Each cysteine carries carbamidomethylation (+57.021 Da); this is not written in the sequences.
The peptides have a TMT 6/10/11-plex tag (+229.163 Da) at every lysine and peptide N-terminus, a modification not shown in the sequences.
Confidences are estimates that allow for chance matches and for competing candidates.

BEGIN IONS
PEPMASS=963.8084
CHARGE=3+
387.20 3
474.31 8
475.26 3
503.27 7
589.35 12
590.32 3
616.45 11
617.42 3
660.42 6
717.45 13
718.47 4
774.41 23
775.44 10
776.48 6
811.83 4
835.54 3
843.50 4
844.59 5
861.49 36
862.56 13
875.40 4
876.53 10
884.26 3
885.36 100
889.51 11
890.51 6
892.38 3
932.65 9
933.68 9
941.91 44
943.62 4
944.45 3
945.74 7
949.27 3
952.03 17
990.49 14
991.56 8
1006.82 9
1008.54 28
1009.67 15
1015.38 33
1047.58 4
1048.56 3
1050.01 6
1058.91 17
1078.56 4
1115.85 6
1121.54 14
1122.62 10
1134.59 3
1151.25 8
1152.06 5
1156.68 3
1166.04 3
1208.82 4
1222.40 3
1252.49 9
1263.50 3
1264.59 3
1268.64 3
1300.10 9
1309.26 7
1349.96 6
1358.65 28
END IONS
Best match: SSVLCLTGSEDENFLFSGGADSLVR (near certain)
Mods: only the fixed ones | Calculated monoisotopic mass: 2888.4065 Da | Mass error: -1.1 ppm | Bond coverage: 16 of 24 | Source protein: Probable di- and tripeptidase DUG2 (DUG2, P38149) | Position in protein: 71-95 | Organism: Saccharomyces cerevisiae | Residues whose order the peaks leave open: S1-V3, C5-L6, T7-G8, E10-N13, L23-V24
Labelled peaks: 474.31 -> y4, 589.35 -> y5, 660.42 -> y6, 717.45 -> y7, 774.41 -> y8, 861.49 -> y9, 1008.54 -> y10, 1121.54 -> y11, 1268.64 -> y12, 503.27 -> b3, 616.45 -> b4, 889.51 -> b6, 1047.58 -> b8, 1134.59 -> b9, 885.36 -> b14^2+, 1015.38 -> b16^2+, 1058.91 -> b17^2+, 1151.25 -> b20^2+, 1208.82 -> b21^2+, 1252.49 -> b22^2+, 1358.65 -> b24^2+, 843.50 -> y9-18, 932.65 -> b15-18^2+, 990.49 -> b7 or y10-18, 1300.10 -> b23-18^2+ or b23-17^2+, 590.32 -> y5 isotope, 617.42 -> b4 isotope, 718.47 -> y7 isotope, 775.44 -> y8 isotope, 862.56 -> y9 isotope, 890.51 -> b6 isotope, 1009.67 -> y10 isotope, 1122.62 -> y11 isotope

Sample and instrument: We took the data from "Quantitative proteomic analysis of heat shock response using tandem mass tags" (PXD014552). The analysed material came from Saccharomyces cerevisiae. Yeast proteome changes during the heat shock response were quantified with TMT 2-plex labelling to assess the precision of peptide-level quantitation using multinotch MS3. Each labelled mix combines two conditions, was fractionated by basic-pH reversed-phase chromatography, and was analysed as a series of fractions; three such experiments were run. Conditions of this sample: run type: fraction series; method: TMT 2-plex, multinotch SPS-MS3, Orbitrap Fusion; fraction: super-fraction 4. Fragment tolerance: 0.5 m/z.